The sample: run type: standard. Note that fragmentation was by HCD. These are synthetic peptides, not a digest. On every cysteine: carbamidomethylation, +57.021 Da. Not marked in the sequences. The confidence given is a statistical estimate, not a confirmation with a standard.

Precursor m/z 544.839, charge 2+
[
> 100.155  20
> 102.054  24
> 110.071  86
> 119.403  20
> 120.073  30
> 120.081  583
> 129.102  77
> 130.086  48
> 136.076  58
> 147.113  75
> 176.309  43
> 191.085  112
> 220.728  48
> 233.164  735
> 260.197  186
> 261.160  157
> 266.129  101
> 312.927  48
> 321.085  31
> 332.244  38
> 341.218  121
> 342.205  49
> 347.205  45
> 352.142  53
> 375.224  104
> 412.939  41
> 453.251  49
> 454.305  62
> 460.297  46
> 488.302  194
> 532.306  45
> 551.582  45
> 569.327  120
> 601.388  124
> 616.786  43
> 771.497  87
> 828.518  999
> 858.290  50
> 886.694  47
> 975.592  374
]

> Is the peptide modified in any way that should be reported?
None.

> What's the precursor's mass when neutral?
1087.663 Da, from (m/z − 1.00728) × 2.

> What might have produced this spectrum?
- LFGGLILDIK (0.99)

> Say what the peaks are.
120.081 immonium F, 129.102 y1-18, 130.086 y1-17, 147.113 y1, 233.164 a2, 260.197 y2, 261.160 b2, 341.218 internal GGLI, 342.205 internal ILD, 375.224 y3, 601.388 y5, 771.497 y7, 828.518 y8, 975.592 y9

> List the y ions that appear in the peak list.
y1, y2, y3, y5, y7, y8 and y9.

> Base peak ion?
The identity of the m/z 828.518 peak is y8: the last 8 residues (GGLILDIK), charge 1+.